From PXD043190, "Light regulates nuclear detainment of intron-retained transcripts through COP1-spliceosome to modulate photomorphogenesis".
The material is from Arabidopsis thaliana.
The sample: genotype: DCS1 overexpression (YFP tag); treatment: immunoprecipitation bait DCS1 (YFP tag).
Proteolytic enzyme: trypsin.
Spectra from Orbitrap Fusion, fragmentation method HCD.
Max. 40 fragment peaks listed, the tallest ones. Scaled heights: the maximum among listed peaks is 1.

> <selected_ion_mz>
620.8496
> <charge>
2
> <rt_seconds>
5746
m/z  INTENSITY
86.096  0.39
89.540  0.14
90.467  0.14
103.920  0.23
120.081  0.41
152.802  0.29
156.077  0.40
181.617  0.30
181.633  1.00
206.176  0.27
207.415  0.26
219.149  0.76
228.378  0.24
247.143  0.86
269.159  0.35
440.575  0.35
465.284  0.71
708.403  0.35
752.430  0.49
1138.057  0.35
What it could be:
- VFLESSLPVIH (confident, 99%)
Error: -1.4 ppm | Backbone bonds with an ion: 5 of 10 | Neutral mass: 1239.685 Da | Peptide ends: one end was not made by the enzyme
Peak labels: 156.077 [y1] | 269.159 [y2] | 465.284 [y4] | 752.430 [y7] | 247.143 [b2] | 219.149 [a2] | 86.096 [Imm-L/I] | 120.081 [Imm-F]